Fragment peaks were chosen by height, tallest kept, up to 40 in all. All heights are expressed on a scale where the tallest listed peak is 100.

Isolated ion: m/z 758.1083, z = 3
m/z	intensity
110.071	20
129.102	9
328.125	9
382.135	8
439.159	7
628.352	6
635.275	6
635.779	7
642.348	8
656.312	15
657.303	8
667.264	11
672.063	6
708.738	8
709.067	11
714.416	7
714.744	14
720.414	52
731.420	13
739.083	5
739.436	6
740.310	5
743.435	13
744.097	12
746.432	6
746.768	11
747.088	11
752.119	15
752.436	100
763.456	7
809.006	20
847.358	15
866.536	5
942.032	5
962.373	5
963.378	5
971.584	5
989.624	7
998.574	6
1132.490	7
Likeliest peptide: AGNAARDNKKTRIIPRHLQL
Match confidence: 60%
Lower-ranked matches: none of these (40%)
Annotated peaks: 763.46 is y6 | 989.62 is y8 +II | 809.01 is y13++ | 656.31 is b7 | 642.35 is b12++ | 746.43 is y6-NH3 | 971.58 is y16-NH3++ | 942.03 is b17-NH3++ | 998.57 is b18-NH3++ | 752.44 is prec-NH3+++ | 110.07 is immonium H

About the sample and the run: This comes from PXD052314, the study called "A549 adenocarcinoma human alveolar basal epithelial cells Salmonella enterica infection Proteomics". The study's record names Escherichia coli and Homo sapiens. Conditions of this sample: strain: A549; material: cells. Note that the peptides were measured with no protease digestion. Run on Orbitrap Exploris 480, fragmented with HCD.